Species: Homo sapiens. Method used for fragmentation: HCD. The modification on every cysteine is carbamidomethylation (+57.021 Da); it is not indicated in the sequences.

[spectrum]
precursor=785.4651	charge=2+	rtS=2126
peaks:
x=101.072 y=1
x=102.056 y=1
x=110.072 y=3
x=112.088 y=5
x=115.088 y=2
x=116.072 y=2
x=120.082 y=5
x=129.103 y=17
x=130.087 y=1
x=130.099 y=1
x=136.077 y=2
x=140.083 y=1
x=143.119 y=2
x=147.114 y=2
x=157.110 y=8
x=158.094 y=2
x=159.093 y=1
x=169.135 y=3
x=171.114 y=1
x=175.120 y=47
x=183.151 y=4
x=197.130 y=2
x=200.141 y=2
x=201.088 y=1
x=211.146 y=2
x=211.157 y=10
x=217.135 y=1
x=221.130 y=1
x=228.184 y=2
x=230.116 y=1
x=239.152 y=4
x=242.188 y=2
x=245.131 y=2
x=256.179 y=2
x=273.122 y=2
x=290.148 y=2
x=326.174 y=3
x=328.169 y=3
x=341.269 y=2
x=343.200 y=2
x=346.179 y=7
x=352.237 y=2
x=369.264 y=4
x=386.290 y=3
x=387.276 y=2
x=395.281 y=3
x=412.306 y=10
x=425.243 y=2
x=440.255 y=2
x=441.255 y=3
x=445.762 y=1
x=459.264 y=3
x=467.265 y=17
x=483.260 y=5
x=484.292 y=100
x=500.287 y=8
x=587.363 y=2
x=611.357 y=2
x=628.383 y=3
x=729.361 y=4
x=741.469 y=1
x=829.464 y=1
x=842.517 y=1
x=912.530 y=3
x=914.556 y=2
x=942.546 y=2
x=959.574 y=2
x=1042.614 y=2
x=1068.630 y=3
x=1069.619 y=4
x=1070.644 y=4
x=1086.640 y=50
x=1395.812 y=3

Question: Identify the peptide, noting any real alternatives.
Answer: RVLDPFTIKPLDR [confident]

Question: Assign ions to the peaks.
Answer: {"175.120": "y1+", "290.148": "y2+", "500.287": "y4+", "628.383": "y5+", "741.469": "y6+", "842.517": "y7+", "1086.640": "y9+", "256.179": "b2+", "369.264": "b3+", "484.292": "b4+", "829.464": "b7+", "942.546": "b8+", "1070.644": "b9+", "1395.812": "b12+", "157.110": "y1-H2O+", "158.094": "y1-NH3+", "273.122": "y2-NH3+", "483.260": "y4-NH3+", "611.357": "y5-NH3+", "1068.630": "y9-H2O+", "1069.619": "y9-NH3+", "239.152": "b2-NH3+", "352.237": "b3-NH3+", "467.265": "b4-NH3+", "228.184": "a2+", "341.269": "a3+", "914.556": "a8+", "183.151": "internal-PL-CO", "211.146": "internal-PL", "217.135": "internal-PF-CO", "242.188": "internal-IK", "245.131": "internal-PF", "326.174": "internal-LDP", "328.169": "internal-PFT-H2O", "346.179": "internal-PFT", "425.243": "internal-VLDP", "459.264": "internal-PFTI", "587.363": "internal-PFTIK", "112.088": "Imm-R-NH3", "120.082": "Imm-F"}

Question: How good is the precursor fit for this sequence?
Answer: Since the calculated m/z is 785.4592, the error works out to +7.5 ppm.

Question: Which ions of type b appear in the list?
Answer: b2, b3, b4, b7, b8, b9 and b12.